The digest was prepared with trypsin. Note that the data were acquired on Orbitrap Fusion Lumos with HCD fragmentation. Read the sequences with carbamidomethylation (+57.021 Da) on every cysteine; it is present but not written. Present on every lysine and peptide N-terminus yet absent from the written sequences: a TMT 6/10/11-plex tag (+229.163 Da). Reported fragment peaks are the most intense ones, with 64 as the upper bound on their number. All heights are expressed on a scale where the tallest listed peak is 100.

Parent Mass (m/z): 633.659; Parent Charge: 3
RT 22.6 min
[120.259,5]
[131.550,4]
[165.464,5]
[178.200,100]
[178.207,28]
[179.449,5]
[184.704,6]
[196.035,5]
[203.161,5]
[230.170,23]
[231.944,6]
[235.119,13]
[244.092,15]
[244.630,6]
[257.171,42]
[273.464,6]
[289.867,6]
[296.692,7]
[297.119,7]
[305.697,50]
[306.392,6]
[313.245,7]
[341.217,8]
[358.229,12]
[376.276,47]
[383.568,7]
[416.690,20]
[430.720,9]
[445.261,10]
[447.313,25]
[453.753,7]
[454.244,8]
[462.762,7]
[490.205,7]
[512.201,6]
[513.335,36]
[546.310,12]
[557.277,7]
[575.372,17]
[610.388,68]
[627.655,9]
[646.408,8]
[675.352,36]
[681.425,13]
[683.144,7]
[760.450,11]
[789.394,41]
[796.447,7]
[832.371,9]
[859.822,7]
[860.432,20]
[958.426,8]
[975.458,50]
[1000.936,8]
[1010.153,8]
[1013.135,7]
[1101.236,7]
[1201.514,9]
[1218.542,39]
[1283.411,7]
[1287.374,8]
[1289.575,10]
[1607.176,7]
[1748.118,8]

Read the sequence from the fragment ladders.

Charge 3+ and m/z 633.659 put the neutral mass of the precursor at 1897.955 Da.

Starting from water plus a proton (19.018), the y series reads from the C-terminus:
y1 376.276: +357.258 = K(+229.16)
y2 513.335: +137.059 = H
y3 610.388: +97.053 = P
y4 681.425: +71.037 = A
y5 796.447: +115.022 = D
From the last y ion up to MH+: 1102.52 = a gap, not read here

b series, N-terminal end first, starting from the mass of a proton (1.007):
b1 358.229: +357.222 = Q with the terminal +229.16
b2 445.261: +87.032 = S
b3 546.310: +101.049 = T
b4 675.352: +129.042 = E
b5 789.394: +114.042 = N
b6 860.432: +71.038 = A
b7 975.458: +115.026 = D
b9 1218.542: +243.084 = a mass that would fit D + Q, or E + N, or G + W
b10 1289.575: +71.033 = A
Spacing between the final b ion and MH+ minus water: 591.38 = a gap, not read here

b 975.458 plus y 796.447 differs from the neutral mass plus two protons by 128.06 = Q

The matching peptide is QSTENADQDAPHK; 1897.954 Da is its calculated mass.

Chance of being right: 99%
Peak identities: {"610.388": "y3", "305.697": "y3 2+", "975.458": "b7", "376.276": "y1", "257.171": "y2 2+", "789.394": "b5", "1218.542": "b9", "513.335": "y2", "675.352": "b4", "230.170": "whole tag", "860.432": "b6", "244.092": "int. EN", "681.425": "y4", "235.119": "int. PH", "546.310": "b3", "358.229": "b1", "445.261": "b2", "1289.575": "b10", "1201.514": "b9-NH3", "627.655": "p-H2O 3+", "958.426": "b7-NH3", "454.244": "y6-NH3 2+", "341.217": "y4 2+", "796.447": "y5", "453.753": "y6-H2O 2+", "462.762": "y6 2+"}